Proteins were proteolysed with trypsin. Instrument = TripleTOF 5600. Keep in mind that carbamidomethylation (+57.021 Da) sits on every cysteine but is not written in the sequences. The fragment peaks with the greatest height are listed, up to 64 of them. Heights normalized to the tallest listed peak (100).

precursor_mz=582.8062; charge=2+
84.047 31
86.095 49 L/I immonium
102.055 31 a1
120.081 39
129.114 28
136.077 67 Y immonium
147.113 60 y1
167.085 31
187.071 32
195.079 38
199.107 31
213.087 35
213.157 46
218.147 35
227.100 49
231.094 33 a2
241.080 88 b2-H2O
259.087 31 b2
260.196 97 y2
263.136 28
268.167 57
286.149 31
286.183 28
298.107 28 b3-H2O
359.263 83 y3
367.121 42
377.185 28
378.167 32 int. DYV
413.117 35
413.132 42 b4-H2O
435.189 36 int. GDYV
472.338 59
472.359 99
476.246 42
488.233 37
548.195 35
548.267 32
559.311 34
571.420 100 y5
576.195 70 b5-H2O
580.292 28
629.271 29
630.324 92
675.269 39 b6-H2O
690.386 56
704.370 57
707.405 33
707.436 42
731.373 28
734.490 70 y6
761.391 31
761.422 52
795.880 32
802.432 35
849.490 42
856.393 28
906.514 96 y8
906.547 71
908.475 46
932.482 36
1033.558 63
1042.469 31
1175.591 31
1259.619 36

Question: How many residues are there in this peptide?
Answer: A total of 10 residues.

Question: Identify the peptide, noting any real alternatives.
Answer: {"EEGDYVLVLK": "99%"}

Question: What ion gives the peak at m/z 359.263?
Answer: m/z: 359.263 | Ion: y3 | Description: the last 3 residues (VLK), charge 1+

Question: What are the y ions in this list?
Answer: y1, y2, y3, y5, y6 and y8.

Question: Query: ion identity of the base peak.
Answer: At m/z 571.420: y5, corresponding to the last 5 residues (VLVLK), charge 1+.